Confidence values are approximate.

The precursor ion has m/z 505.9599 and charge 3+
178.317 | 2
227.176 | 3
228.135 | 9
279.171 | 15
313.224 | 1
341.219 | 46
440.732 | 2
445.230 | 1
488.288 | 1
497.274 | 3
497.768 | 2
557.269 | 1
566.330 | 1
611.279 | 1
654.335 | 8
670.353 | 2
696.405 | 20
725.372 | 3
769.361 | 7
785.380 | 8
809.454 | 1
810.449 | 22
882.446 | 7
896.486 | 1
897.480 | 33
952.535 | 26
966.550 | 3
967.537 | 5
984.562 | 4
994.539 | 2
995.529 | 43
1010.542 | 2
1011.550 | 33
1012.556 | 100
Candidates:
* SKGELKELLEKEL, 60%
Observed mass: 1514.858 Da
Peak annotations:
ion	m/z
b5-H2O	497.274
y8-NH3	984.562

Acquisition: In terms of species, the sample is from Homo sapiens. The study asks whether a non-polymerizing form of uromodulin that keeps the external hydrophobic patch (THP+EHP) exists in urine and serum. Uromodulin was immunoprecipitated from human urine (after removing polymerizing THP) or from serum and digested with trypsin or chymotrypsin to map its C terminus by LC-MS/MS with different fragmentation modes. The sample: method: Orbitrap Fusion Lumos, chymotrypsin digest, EThcD. Proteolysis was carried out with chymotrypsin. The method of fragmentation was EThcD.